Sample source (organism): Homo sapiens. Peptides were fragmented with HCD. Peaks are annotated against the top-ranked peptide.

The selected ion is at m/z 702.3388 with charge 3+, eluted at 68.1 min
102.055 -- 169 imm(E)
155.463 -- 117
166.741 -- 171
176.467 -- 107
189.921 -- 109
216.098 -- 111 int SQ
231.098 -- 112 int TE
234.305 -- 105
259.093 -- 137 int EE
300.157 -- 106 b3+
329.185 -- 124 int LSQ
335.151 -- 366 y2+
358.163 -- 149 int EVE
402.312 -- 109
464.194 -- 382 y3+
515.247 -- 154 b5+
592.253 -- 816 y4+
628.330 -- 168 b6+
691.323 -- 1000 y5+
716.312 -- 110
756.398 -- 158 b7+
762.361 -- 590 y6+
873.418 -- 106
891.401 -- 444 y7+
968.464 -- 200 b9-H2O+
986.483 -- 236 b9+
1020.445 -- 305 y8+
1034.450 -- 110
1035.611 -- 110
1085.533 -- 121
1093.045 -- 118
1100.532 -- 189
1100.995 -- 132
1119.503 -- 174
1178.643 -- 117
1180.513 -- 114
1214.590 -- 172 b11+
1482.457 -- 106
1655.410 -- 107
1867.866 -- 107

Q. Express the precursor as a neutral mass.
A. (m/z − 1.00728) × 3 = 2103.995 Da.

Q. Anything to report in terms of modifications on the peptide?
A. Yes, record carbamidomethylation on C17.

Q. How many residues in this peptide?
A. Peptide length = 18 residues.

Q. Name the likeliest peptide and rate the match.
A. ADLSQLQTEVEEAVQEC(+57.02)R [high, 99%]

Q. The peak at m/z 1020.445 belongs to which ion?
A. That's y8+ at m/z 1020.445, in other words the last 8 residues (EEAVQECR), charge 1+.